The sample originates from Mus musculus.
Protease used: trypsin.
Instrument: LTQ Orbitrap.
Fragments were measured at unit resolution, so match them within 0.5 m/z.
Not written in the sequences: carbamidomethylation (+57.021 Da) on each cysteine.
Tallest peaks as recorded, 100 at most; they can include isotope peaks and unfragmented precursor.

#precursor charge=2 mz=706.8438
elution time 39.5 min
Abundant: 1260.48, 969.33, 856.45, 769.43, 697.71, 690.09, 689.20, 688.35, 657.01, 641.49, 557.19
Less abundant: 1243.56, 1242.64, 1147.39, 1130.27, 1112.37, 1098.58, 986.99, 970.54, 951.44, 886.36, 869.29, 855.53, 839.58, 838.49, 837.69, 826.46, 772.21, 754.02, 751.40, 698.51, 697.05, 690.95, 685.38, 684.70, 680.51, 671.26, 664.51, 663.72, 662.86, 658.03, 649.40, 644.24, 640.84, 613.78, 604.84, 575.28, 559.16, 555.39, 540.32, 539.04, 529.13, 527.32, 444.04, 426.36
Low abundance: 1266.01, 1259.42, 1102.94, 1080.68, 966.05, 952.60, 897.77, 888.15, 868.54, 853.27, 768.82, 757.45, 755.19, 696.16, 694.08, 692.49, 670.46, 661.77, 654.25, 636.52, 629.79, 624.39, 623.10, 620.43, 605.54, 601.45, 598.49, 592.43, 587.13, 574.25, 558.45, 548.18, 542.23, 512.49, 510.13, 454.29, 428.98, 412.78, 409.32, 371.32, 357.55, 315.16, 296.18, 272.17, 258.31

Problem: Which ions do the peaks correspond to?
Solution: 315.16 -> b3, 426.36 -> y3, 444.04 -> b4, 527.32 -> y4, 539.04 -> b5-H2O, 540.32 -> b5-NH3, 557.19 -> b5, 604.84 -> y10-H2O^2, 613.78 -> y10^2, 624.39 -> y5-NH3, 641.49 -> y5, 644.24 -> b6, 697.71 -> prec-H2O^2, 751.40 -> y6-H2O, 769.43 -> y6, 772.21 -> b7, 838.49 -> y7-H2O, 839.58 -> y7-H2O+i, 856.45 -> y7, 869.29 -> b8-NH3, 886.36 -> b8, 951.44 -> y8-H2O, 969.33 -> y8, 1098.58 -> y9, 1147.39 -> b10, 1242.64 -> b11-H2O, 1260.48 -> b11

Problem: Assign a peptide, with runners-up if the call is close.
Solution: DAQELSQNTCIK[Label:13C(6)]
Match confidence: very high

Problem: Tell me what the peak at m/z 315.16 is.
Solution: Assignment for m/z 315.16: b3, i.e. the first 3 residues (DAQ), charge 1+.